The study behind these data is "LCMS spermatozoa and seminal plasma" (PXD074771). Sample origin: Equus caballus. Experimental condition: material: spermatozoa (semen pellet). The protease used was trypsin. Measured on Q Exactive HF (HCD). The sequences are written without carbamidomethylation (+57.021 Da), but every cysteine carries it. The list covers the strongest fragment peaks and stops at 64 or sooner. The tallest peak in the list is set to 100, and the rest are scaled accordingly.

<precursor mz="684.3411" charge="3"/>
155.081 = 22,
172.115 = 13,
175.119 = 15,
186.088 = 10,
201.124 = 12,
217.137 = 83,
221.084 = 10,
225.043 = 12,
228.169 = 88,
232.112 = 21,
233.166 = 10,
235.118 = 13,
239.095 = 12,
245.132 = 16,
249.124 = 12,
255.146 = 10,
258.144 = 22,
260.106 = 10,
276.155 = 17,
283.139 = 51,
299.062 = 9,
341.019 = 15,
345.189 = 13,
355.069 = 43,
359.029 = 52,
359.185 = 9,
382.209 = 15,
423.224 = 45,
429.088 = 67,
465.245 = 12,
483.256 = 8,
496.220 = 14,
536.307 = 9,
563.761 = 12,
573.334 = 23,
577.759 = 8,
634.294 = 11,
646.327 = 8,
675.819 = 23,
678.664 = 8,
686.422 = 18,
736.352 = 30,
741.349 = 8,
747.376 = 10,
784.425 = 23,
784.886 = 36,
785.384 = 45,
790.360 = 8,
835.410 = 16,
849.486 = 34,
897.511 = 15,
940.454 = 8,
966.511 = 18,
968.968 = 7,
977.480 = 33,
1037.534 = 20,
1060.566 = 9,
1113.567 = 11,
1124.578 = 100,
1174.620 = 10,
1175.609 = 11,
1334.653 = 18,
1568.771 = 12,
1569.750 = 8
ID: PGQVTPHCNYLTFIFEK (very strong, 99%)
PTMs: only the fixed ones | Molecular formula: C95H139N23O26S | Precursor error: +1.6 ppm | Share of listed intensity explained: 40% | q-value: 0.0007 | Species: Equus caballus | Neutral mass: 2050.001 Da | Residues whose order the peaks leave open: T12-F13, E16-K17
Annotation: b3 (283.14), y3 (423.22), y12²⁺ iso1 (785.38), y12²⁺ (784.89), y16²⁺ (977.48), y11²⁺ (736.35), b12-H2O²⁺ (675.82), y6 (784.43), y2-H2O (258.14), b2 (155.08), y10 (1334.65), y2 (276.16), y13²⁺ (835.41), y7 (897.51), b4 (382.21), b9²⁺ (496.22), b5-H2O (465.25), y12 (1568.77), b11²⁺ (634.29), a3 (255.15), y9 (1174.62), y8 (1060.57), b7²⁺ (359.19), y4 (536.31), y15-NH3²⁺ (940.45), b5 (483.26), b10²⁺ (577.76), prec-NH3³⁺ (678.66), y16-NH3²⁺ (968.97)